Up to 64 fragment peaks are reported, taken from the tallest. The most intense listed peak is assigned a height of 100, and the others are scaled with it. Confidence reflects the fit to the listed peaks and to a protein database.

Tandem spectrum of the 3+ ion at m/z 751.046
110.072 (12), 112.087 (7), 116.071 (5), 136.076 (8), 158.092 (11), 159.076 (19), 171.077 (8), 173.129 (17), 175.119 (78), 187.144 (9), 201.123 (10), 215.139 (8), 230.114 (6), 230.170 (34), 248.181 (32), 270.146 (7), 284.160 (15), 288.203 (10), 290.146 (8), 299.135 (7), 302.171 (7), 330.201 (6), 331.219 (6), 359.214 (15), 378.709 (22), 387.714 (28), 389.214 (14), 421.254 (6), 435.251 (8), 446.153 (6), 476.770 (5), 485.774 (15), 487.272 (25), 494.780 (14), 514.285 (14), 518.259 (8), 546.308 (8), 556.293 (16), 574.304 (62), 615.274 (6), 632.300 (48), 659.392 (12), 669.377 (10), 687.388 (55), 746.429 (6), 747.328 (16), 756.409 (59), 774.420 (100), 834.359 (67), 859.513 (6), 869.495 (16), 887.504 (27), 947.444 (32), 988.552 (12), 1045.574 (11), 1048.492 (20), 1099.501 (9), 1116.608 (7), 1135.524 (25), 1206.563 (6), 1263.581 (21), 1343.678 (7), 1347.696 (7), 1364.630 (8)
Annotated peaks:
| m/z | ion |
|---|---|
| 175.12 | y1 |
| 290.15 | y2 |
| 389.21 | y3 |
| 518.26 | y4 |
| 632.30 | y5 |
| 747.33 | y6 |
| 834.36 | y7 |
| 947.44 | y8 |
| 1048.49 | y9 |
| 1135.52 | y10 |
| 1206.56 | y11 |
| 1263.58 | y12 |
| 1364.63 | y13 |
| 359.21 | b1 |
| 487.27 | b2 |
| 574.30 | b3 |
| 687.39 | b4 |
| 774.42 | b5 |
| 887.50 | b6 |
| 988.55 | b7 |
| 1045.57 | b8 |
| 1116.61 | b9 |
| 158.09 | y1-NH3 |
| 615.27 | y5-NH3 |
| 556.29 | b3-H2O |
| 669.38 | b4-H2O |
| 756.41 | b5-H2O |
| 869.50 | b6-H2O |
| 331.22 | a1 |
| 546.31 | a3 |
| 659.39 | a4 |
| 746.43 | a5 |
| 859.51 | a6 |
| 159.08 | internal TG |
| 173.13 | internal SI-CO |
| 187.14 | internal IT-CO |
| 201.12 | internal SI |
| 215.14 | internal IT |
| 230.11 | internal TGA |
| 284.16 | internal SIT-H2O |
| 302.17 | internal SIT |
| 446.15 | internal SDNE |
| 112.09 | immonium R-NH3 |
| 230.17 | cleaved tag |
Sequences that fit:
* (+229.16)-EQSISITGASTLSDNEVDR [almost certain]
Molecular formula: C89[13C]4H156N25[15N]O38 | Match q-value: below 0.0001

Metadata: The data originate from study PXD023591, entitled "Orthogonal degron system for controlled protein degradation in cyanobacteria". Derived from Synechococcus elongatus PCC 7942 = FACHB-805. Cleaved with trypsin.